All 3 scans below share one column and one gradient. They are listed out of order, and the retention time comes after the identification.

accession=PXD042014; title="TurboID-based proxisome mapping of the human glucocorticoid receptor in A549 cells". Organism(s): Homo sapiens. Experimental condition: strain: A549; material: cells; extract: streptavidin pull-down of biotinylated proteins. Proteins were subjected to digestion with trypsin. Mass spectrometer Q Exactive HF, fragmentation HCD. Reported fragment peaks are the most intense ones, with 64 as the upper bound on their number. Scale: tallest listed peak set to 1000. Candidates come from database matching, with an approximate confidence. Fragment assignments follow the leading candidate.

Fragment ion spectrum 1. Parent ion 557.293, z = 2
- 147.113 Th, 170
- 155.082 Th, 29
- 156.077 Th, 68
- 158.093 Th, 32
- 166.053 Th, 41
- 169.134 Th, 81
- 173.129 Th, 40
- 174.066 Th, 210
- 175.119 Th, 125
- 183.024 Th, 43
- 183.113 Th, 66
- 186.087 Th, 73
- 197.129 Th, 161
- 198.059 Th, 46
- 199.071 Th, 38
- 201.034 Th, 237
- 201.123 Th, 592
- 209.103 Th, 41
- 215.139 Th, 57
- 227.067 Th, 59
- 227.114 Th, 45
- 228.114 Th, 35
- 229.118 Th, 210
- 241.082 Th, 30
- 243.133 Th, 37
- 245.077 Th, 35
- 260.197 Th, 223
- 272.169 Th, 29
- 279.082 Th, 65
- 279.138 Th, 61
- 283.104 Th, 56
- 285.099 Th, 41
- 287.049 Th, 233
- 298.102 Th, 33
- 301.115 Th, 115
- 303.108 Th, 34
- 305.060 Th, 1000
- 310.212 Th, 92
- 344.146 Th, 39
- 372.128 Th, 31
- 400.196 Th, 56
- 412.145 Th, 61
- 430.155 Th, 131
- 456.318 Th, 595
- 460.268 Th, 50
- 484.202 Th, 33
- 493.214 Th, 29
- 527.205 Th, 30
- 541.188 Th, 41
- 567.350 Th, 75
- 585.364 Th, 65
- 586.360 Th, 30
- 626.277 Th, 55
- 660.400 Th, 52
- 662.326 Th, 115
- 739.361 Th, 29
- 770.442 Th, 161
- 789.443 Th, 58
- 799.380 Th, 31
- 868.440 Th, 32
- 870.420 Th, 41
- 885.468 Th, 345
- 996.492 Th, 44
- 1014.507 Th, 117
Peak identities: 147.113 -> y1, 260.197 -> y2, 456.318 -> y4, 585.364 -> y5, 770.442 -> y7, 885.468 -> y8, 1014.507 -> y9, 229.118 -> b2, 344.146 -> b3, 567.350 -> y5-H2O, 868.440 -> y8-NH3, 996.492 -> y9-H2O, 201.123 -> a2, 301.115 -> int. N[Deamidated]GQ, 310.212 -> int. PVI, 430.155 -> int. EN[Deamidated]GQ
Plausible peptides:
1. VEN[Deamidated]GQEPVIK (confidence 99%)
RT (min): 26.6

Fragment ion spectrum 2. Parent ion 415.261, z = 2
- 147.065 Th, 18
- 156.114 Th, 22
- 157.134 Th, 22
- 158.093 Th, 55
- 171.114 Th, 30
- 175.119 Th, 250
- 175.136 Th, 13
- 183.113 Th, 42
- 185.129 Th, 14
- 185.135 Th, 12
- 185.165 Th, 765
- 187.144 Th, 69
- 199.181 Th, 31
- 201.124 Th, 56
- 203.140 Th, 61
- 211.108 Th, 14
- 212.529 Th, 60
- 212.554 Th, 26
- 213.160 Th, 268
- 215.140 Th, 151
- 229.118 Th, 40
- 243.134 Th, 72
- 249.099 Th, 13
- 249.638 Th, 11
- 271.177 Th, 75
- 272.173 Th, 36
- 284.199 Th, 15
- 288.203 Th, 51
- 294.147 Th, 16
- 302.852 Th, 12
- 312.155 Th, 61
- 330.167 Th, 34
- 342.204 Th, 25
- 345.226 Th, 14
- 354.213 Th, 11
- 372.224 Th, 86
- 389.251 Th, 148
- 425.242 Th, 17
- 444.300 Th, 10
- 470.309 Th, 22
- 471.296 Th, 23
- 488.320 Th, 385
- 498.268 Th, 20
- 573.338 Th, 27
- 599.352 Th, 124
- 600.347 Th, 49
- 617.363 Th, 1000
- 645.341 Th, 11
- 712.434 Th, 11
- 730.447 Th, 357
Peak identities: 389.251 -> y3, 488.320 -> y4, 617.363 -> y5, 730.447 -> y6, 213.160 -> b2, 342.204 -> b3, 372.224 -> y3-NH3, 470.309 -> y4-H2O, 471.296 -> y4-NH3, 599.352 -> y5-H2O, 712.434 -> y6-H2O, 185.165 -> a2, 201.124 -> int. EV-CO, 211.108 -> int. EV-H2O, 215.140 -> int. IE-CO, 229.118 -> int. EV, 243.134 -> int. IE
Plausible peptides:
1. VIEVKNK (confidence 95%)
RT (min): 36.8

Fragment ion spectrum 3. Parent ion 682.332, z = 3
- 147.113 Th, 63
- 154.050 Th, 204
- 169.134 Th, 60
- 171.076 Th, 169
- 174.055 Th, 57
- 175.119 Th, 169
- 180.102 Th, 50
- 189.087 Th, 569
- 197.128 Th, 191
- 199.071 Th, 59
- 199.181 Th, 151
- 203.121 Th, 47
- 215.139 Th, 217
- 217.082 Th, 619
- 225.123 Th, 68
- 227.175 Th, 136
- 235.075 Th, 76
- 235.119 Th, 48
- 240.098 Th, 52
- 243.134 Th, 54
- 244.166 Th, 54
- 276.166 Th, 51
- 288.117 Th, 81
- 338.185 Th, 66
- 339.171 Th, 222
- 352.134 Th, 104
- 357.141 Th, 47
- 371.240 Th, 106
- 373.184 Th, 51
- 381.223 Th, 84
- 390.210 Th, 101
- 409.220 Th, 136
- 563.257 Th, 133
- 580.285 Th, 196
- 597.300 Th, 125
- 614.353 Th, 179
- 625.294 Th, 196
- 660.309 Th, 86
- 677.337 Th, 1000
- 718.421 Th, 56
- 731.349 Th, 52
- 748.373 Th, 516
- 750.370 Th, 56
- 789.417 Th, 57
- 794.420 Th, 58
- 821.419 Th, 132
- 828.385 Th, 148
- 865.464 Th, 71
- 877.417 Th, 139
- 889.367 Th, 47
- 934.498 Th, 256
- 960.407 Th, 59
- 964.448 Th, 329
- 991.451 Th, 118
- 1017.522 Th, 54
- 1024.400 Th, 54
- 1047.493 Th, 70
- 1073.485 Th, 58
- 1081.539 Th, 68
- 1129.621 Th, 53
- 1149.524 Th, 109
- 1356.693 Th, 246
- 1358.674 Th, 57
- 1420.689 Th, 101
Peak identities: 175.119 -> y1, 276.166 -> y2, 390.210 -> y3, 580.285 -> y4, 677.337 -> y5, 339.171 -> y5^2+, 748.373 -> y6, 877.417 -> y7, 964.448 -> y8, 1420.689 -> y12, 217.082 -> b2, 288.117 -> b3, 625.294 -> b6, 821.419 -> b8, 934.498 -> b9, 1081.539 -> b10, 828.385 -> b15^2+, 373.184 -> y3-NH3, 563.257 -> y4-NH3, 660.309 -> y5-NH3, 731.349 -> y6-NH3, 1356.693 -> y12-CH4SO, 199.071 -> b2-H2O, 357.141 -> b4-H2O, 189.087 -> a2, 597.300 -> a6, 169.134 -> int. PV-CO, 197.128 -> int. PV, 235.075 -> int. M[Oxidation]S, 235.119 -> int. HP, 338.185 -> int. SLH, 409.220 -> int. ASLH
Plausible peptides:
1. SEASLHPVLM[Oxidation]SEAPW[Trp->Kynurenin]NTR (confidence 90%)
RT (min): 40.3